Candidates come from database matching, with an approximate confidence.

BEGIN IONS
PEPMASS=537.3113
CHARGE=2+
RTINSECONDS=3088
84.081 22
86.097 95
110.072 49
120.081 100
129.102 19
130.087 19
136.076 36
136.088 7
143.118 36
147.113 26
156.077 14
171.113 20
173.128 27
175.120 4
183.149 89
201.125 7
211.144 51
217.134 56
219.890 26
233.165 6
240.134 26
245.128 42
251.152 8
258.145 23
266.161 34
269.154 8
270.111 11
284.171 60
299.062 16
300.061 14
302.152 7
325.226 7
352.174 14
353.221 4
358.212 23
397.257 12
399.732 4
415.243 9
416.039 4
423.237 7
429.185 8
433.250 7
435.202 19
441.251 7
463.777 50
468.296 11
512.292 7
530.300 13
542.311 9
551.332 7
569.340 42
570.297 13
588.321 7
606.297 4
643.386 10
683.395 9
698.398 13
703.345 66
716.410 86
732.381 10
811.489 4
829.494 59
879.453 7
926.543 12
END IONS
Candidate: FPLFTAIHK (prob. 99%)
Theoretical neutral mass: 1072.6070 Da
Cleavages seen: 8 of 8
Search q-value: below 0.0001
Residues the ladder does not order: none
Ions assigned: 84.08 = Imm-K-NH3, 86.10 = Imm-L/I, 110.07 = Imm-H, 120.08 = Imm-F, 129.10 = y1-H2O, 130.09 = y1-NH3, 147.11 = y1, 183.15 = int PL-CO, 211.14 = int PL, 217.13 = a2, 245.13 = b2, 251.15 = int IH, 266.16 = y2-H2O, 284.17 = y2, 358.21 = b3, 397.26 = y3, 423.24 = int TAIH, 463.78 = y8²⁺, 468.30 = y4, 530.30 = int PLFTA, 551.33 = y5-H2O, 569.34 = y5, 588.32 = b5-H2O, 643.39 = int PLFTAI, 698.40 = y6-H2O, 716.41 = y6, 811.49 = y7-H2O, 829.49 = y7, 926.54 = y8

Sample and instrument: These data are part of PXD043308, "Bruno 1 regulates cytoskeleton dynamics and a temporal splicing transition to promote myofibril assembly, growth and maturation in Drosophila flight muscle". Organism(s): Drosophila melanogaster. Sample conditions: material: flight muscle. Proteins were cut into peptides with trypsin. The instrument was Q Exactive HF, and the fragmentation method was HCD.